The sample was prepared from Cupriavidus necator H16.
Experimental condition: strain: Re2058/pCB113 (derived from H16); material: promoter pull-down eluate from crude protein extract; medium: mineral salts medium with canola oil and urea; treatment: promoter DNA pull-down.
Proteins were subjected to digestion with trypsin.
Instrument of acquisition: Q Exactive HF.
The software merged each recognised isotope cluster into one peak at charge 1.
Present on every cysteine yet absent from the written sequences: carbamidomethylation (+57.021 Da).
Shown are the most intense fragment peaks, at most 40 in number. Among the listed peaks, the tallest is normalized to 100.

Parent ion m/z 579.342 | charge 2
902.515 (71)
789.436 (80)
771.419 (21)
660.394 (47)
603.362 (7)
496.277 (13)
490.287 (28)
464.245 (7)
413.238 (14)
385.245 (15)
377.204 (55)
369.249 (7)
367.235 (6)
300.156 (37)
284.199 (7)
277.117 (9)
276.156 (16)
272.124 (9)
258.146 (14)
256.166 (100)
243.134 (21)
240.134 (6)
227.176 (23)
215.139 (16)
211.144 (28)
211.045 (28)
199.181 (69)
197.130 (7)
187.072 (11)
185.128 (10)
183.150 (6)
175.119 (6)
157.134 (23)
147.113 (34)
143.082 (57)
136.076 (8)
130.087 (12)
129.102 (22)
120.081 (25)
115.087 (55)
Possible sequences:
1) AAIIEGLLTEK, 99%
Modified residues: none
Protein: DNA topoisomerase (topB, Q0K5G1)
Residues: 530-540
Observed mass: 1156.669 Da
Residues the ladder does not order: G6-L7
Annotation:
147.113: y1
276.156: y2
377.204: y3
490.287: y4
660.394: y6
789.436: y7
902.515: y8
143.082: b2
256.166: b3
369.249: b4
129.102: y1-H2O
130.087: y1-NH3
258.146: y2-H2O
771.419: y7-H2O
115.087: a2
157.134: internal-AI-CO
185.128: internal-AI
187.072: internal-EG
197.130: internal-LT-H2O
199.181: internal-II-CO
215.139: internal-LT
227.176: internal-II
243.134: internal-IE
284.199: internal-GLL
300.156: internal-IEG
385.245: internal-GLLT
413.238: internal-IIEG